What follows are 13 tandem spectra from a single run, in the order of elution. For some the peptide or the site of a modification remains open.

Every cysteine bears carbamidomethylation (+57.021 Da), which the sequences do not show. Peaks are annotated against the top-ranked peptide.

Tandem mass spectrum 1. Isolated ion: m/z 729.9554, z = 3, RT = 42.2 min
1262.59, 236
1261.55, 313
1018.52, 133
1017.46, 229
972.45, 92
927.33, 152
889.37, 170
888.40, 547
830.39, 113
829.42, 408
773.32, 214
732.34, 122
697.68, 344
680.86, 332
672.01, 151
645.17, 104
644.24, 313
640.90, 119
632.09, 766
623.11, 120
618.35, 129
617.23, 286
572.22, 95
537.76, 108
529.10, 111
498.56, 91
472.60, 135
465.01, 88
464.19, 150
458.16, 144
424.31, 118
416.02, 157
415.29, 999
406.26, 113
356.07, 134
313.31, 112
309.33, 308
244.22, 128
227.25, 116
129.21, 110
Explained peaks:
- 416.02: y7++
- 927.33: y8
- 464.19: y8++
- 458.16: b4
- 529.10: b5
- 644.24: b6
- 773.32: b7
- 888.40: b8
- 1017.46: b9
- 1261.55: b11
- 129.21: y1-H2O
- 617.23: y6-H3PO4
- 309.33: y6-H3PO4++
- 732.34: y7-H3PO4
- 829.42: y8-H3PO4
- 415.29: y8-H3PO4++
- 472.60: y12+++ or y9-H3PO4++
- 972.45: b18-H3PO4++ or y17-NH3++
- 697.68: prec-H3PO4+++
- 618.35: y6-H3PO4 isotope
- 645.17: b6 isotope
- 889.37: b8 isotope
- 1018.52: b9 isotope
- 1262.59: b11 isotope
ID: ARDDADEDEEDPDT[Phospho]RSSGK (fairly confident, 85%) / ARDDADEDEEDPDTRS[Phospho]SGK (doubtful, 10%) / ARDDADEDEEDPDTRSS[Phospho]GK (doubtful, 5%)
Localization is not certain.

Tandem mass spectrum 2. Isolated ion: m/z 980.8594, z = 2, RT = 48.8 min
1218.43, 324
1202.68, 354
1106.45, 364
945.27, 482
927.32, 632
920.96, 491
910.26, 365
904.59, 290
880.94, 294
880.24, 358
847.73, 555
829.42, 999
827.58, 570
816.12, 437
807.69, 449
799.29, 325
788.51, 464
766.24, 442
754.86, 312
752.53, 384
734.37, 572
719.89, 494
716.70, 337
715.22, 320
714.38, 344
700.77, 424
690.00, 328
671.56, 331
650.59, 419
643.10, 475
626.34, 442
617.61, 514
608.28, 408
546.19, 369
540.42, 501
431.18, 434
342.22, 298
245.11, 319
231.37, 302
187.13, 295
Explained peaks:
- 927.32: y8
- 546.19: b5
- 187.13: y2-NH3
- 829.42: y8-H3PO4
- 643.10: b6-H2O
ID: DDADEDEEDPDTRS[Phospho]SGK (doubtful, 35%) / DDADEDEEDPDT[Phospho]RSSGK (doubtful, 30%) / DDADEDEEDPDTRSS[Phospho]GK (doubtful, 20%)
Localization is not certain.

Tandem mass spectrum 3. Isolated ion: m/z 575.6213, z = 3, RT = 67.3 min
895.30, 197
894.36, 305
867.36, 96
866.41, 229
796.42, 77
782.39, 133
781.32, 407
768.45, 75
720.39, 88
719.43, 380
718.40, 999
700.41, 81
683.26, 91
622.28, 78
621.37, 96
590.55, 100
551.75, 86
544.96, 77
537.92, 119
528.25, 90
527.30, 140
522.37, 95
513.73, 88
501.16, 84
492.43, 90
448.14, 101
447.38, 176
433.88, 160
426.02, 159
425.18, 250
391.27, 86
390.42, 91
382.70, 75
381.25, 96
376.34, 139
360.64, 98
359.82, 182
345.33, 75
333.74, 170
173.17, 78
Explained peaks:
- 447.38: y5
- 621.37: y7
- 718.40: y8
- 359.82: y8++
- 537.92: y16+++
- 781.32: b8
- 894.36: b9
- 700.41: y8-H2O
- 425.18: b5-H2O
- 683.26: b8-H3PO4
- 796.42: b9-H3PO4
- 719.43: y8 isotope
- 782.39: b8 isotope
- 895.30: b9 isotope
ID: GGRTAS[Phospho]GNIIPSSTGAAK (tentative, 55%) / GGRT[Phospho]ASGNIIPSSTGAAK (doubtful, 35%)
Localization is not certain.

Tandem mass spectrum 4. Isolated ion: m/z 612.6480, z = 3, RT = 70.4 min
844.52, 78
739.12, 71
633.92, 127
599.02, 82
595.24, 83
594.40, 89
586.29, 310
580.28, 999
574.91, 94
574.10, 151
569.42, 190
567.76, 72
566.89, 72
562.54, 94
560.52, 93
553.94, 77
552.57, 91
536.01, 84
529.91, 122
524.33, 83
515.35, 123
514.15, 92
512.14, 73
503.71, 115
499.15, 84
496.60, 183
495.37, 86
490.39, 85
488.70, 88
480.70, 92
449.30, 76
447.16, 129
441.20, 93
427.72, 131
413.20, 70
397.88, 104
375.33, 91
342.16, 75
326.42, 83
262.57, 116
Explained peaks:
- 844.52: y7
- 441.20: b3
- 496.60: b7++
- 342.16: y3-NH3
- 524.33: b4-H3PO4
- 262.57: b4-H3PO4++
- 512.14: b8-H3PO4++
- 569.42: b9-H3PO4++
- 633.92: b10-H3PO4++
- 413.20: a3
- 580.28: prec-H3PO4+++
ID: RRQT[Phospho]QLEQDELLAR (fairly confident, 85%)

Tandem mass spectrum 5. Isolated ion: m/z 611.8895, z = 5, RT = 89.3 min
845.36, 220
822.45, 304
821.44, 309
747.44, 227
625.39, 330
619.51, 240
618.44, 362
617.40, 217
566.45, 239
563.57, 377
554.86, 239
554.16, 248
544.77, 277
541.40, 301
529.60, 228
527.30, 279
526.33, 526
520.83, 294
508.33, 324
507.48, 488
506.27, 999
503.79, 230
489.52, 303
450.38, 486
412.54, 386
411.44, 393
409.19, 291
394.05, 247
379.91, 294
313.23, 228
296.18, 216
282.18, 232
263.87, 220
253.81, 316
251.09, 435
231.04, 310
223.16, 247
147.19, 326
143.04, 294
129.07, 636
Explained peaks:
- 147.19: y1
- 526.33: y4
- 263.87: y4++
- 625.39: y5
- 313.23: y5++
- 821.44: y7
- 411.44: y7++
- 520.83: y13+++
- 129.07: y1-H2O
- 231.04: a2
ID: EETKKEGDDAPES[Phospho]PDIHFEPVVHLEK (tentative, 60%) / EET[Phospho]KKEGDDAPESPDIHFEPVVHLEK (doubtful, 25%)
Localization is not certain.

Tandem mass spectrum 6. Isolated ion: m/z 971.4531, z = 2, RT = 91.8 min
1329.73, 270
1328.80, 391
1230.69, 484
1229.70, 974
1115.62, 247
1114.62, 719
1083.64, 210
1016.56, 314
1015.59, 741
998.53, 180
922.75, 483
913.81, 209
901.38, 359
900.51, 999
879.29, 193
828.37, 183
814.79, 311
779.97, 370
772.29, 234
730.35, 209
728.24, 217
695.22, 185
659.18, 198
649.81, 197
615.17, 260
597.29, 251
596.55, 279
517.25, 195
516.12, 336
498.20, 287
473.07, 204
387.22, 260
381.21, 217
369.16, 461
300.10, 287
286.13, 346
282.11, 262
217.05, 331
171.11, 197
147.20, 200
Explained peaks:
- 147.20: y1
- 900.51: y8
- 1015.59: y9
- 1114.62: y10
- 1229.70: y11
- 1328.80: y12
- 779.97: y14++
- 217.05: b2
- 828.37: b7
- 998.53: y9-NH3
- 286.13: b3-H3PO4
- 387.22: b4-H3PO4
- 516.12: b5-H3PO4
- 695.22: b6-H2O
- 730.35: b7-H3PO4
- 615.17: b6-H3PO4 or y11++
- 922.75: prec-H3PO4++
- 901.38: y8 isotope
- 1016.56: y9 isotope
- 1115.62: y10 isotope
- 1230.69: y11 isotope
- 1329.73: y12 isotope
ID: SES[Phospho]TEVDVDGNAIREIK (fairly confident, 95%)

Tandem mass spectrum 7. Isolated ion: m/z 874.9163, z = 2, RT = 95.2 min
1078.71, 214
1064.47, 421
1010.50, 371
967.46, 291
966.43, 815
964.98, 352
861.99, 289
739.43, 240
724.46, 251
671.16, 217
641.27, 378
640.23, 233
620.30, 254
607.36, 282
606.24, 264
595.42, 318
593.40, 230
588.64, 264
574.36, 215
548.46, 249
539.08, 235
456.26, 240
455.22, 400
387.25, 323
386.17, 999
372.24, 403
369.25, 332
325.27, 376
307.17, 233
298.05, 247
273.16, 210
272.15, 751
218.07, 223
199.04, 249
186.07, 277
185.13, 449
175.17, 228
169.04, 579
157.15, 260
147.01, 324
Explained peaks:
- 147.01: y1
- 372.24: y3
- 739.43: y6
- 967.46: y8
- 1064.47: y9
- 1010.50: b10
- 455.22: y4-H3PO4
- 966.43: y9-H3PO4
ID: GDSTPVQPDLSVT[Phospho]PQK (fairly confident, 85%)

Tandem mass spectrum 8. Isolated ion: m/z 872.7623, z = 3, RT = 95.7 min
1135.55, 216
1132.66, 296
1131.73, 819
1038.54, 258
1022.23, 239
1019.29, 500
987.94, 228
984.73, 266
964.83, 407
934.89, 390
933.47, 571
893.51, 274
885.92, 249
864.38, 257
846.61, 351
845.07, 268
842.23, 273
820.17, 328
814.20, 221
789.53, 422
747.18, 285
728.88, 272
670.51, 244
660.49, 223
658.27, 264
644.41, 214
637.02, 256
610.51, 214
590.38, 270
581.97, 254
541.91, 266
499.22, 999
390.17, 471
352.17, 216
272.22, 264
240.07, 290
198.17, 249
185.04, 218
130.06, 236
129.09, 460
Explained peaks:
- 272.22: y2
- 789.53: y7
- 846.61: y8
- 933.47: y9
- 1131.73: y11
- 1022.23: y19++
- 390.17: b3
- 885.92: b16++
- 352.17: y3-NH3
- 1019.29: b20-H3PO4++
- 1132.66: y11 isotope
ID: M[Oxidation]QNIAPSRSSEST[Phospho]PTSGPPLLPPR (doubtful, 35%) / M[Oxidation]QNIAPSRSSES[Phospho]TPTSGPPLLPPR (doubtful, 15%) / M[Oxidation]QNIAPSRS[Phospho]SESTPTSGPPLLPPR (doubtful, 10%) / M[Oxidation]QNIAPS[Phospho]RSSESTPTSGPPLLPPR (doubtful, 10%)
Localization is not certain.

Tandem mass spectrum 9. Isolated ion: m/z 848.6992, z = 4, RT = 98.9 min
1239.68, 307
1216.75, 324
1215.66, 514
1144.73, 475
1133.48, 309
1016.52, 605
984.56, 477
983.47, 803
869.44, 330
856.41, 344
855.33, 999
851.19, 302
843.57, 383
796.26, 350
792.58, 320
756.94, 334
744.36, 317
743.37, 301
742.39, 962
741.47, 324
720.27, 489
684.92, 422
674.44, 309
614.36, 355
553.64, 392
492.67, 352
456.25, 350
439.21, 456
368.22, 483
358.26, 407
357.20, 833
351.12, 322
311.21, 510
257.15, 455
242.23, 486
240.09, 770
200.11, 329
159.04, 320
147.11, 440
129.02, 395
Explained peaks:
- 147.11: y1
- 357.20: y3
- 741.47: y6
- 869.44: y7
- 1016.52: y8
- 1144.73: y9
- 1215.66: y10
- 614.36: b5
- 742.39: b6
- 855.33: b7
- 983.47: b8
- 1239.68: b10
- 257.15: a2
- 129.02: a1 or y1-H2O
- 743.37: b6 isotope
- 856.41: b7 isotope
- 984.56: b8 isotope
- 1216.75: y10 isotope
ID: RQEEAQLQQQQAQLLQQQAQFQQQQPLK (fairly confident, 90%)

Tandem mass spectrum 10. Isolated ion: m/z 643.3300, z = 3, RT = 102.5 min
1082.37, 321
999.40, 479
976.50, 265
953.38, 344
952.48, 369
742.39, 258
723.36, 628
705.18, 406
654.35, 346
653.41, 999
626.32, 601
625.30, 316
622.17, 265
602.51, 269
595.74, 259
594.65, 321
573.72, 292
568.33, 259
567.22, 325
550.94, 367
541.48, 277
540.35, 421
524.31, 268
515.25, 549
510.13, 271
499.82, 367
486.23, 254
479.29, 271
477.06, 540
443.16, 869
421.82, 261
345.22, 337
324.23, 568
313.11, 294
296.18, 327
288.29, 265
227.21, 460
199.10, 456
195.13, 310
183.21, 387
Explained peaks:
- 345.22: y3
- 742.39: y6
- 952.48: y8
- 477.06: y8++
- 443.16: b3
- 540.35: b4
- 653.41: b5
- 976.50: b8
- 654.35: b5 isotope
ID: KWQPLPPEPLDTT[Phospho]PTK (leaning, 65%) / KWQPLPPEPLDT[Phospho]TPTK (doubtful, 25%)
Localization is not certain.

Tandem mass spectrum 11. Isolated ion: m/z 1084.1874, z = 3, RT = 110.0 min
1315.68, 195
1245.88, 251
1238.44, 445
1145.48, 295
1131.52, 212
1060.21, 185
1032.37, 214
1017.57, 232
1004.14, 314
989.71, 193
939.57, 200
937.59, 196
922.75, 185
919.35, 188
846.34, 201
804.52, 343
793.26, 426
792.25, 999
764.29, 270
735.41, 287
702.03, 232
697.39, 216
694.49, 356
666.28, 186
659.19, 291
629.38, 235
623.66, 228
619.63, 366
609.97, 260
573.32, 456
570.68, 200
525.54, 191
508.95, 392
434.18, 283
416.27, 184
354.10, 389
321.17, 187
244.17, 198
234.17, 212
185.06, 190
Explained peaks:
- 234.17: y2
- 321.17: y3
- 434.18: y4
- 1004.14: y19++
- 1032.37: y28+++
- 244.17: b2
- 792.25: b6
- 1017.57: b8
- 1145.48: b9
- 573.32: b9++
- 1315.68: b11
- 416.27: y4-H2O
- 939.57: y9-H3PO4
- 619.63: y12-H3PO4++
- 694.49: b6-H3PO4
- 666.28: b12-H3PO4++
- 764.29: a6
- 629.38: b5 or y6-NH3
- 919.35: b8-H3PO4 or y18-H3PO4++
- 793.26: b6 isotope
ID: RSS[Phospho]FAYPQQVAITTTPSSPNSS[Phospho]HVLLSSK (doubtful, 20%) / RS[Phospho]SFAYPQQVAITTTPSSPNSS[Phospho]HVLLSSK (doubtful, 10%) / RSS[Phospho]FAYPQQVAITTTPSSPNS[Phospho]SHVLLSSK (doubtful, 10%) / RSS[Phospho]FAYPQQVAITTTPSS[Phospho]PNSSHVLLSSK (doubtful, 10%)
Localization is not certain.

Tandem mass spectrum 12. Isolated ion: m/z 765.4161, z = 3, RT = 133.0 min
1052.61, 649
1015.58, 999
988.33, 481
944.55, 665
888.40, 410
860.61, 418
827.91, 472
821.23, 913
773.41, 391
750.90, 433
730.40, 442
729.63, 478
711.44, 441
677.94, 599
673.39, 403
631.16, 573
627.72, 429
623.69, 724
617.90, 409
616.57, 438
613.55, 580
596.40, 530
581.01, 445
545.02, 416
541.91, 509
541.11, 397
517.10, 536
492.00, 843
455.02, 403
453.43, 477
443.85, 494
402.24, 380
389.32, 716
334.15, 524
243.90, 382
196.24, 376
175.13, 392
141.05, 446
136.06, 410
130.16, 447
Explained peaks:
- 175.13: y1
- 389.32: y3
- 729.63: y6
- 944.55: y8
- 1015.58: y9
ID: KTS[Phospho]TGLQLEQLANTNLLTIR (doubtful, 35%) / KT[Phospho]STGLQLEQLANTNLLTIR (doubtful, 30%) / KTST[Phospho]GLQLEQLANTNLLTIR (doubtful, 25%)
Localization is not certain.

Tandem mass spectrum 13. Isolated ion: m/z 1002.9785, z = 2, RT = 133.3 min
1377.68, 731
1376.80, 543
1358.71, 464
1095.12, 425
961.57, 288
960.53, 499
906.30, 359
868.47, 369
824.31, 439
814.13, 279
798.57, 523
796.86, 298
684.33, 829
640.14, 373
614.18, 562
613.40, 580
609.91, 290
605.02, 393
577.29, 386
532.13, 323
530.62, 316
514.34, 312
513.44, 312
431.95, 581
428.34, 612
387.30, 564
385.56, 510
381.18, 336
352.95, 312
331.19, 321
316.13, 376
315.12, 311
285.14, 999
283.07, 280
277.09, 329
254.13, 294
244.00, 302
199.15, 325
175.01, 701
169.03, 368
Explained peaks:
- 175.01: y1
- 387.30: y3
- 613.40: y5
- 684.33: y6
- 960.53: y8
- 609.91: y10++
- 1376.80: y12
- 199.15: b2-NH3
- 285.14: b3-H3PO4
- 961.57: y8 isotope
ID: TNS[Phospho]FVGTEEYIAPEVIR (tentative, 60%) / TNS[Phospho]FVGTEEYLAPEVIR (doubtful, 35%)
I/L variants: identical fragment masses.

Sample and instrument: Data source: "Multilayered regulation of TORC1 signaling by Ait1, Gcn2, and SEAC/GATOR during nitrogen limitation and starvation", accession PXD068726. The origin of the sample is Saccharomyces cerevisiae. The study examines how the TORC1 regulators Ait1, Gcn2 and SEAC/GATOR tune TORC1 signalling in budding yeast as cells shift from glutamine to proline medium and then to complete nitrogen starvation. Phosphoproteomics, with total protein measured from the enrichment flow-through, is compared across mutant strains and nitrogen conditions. Proteins reduced/alkylated (TCEP, iodoacetamide), digested with LysC then trypsin, C18 desalted, phosphopeptides enriched with Ti(IV)-IMAC (flow-through kept for total protein); label-free LC-MS/MS on Orbitrap Fusion Lumos. Enzyme used for proteolysis: trypsin. The mass spectrometer was Orbitrap Fusion Lumos. Fragment masses are of low resolution, good to about 0.5 m/z.